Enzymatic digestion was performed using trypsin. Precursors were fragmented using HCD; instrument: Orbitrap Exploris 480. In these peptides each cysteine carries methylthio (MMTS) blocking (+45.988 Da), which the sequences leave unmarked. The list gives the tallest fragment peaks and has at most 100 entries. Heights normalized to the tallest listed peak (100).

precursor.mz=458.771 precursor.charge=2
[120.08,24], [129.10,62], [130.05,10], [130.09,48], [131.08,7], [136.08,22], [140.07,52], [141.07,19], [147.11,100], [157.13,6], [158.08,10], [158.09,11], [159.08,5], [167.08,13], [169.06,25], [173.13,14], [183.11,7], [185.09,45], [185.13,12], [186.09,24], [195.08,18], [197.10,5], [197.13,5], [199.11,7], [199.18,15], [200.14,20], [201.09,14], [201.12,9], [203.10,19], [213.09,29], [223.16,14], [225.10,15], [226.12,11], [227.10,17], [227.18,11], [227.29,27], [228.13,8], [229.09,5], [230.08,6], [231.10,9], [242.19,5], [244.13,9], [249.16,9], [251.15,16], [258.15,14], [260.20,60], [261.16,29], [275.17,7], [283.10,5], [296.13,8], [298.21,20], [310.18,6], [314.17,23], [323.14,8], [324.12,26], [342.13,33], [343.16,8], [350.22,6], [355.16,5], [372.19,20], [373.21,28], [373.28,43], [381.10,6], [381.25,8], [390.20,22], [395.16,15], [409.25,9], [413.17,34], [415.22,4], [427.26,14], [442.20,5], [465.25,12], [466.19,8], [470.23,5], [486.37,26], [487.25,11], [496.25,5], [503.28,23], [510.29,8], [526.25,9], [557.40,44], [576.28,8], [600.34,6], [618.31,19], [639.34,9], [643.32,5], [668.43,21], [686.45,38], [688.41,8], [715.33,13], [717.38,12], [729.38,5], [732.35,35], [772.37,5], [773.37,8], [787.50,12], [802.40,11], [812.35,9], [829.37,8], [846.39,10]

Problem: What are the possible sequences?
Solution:
1. ETEALLIK, very high, 99%

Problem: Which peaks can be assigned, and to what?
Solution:
147.11,y1
129.10,y1-H2O
260.20,y2
130.09,y1-NH3
557.40,y5
373.28,y3
686.45,y6
413.17,b4-H2O
342.13,b3-H2O
213.09,b2-H2O
486.37,y4
314.17,int EAL
668.43,y6-H2O
298.21,int ALL
203.10,a2
427.26,int EALL
787.50,y7
639.34,b6-H2O
231.10,b2
526.25,b5-H2O
242.19,y2-H2O
415.22,int TEAL

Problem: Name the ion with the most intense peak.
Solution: The m/z 147.11 peak is y1, meaning the last residue (K), charge 1+.

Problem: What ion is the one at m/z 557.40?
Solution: Peak at m/z 557.40, assigned y5: the last 5 residues (ALLIK), charge 1+.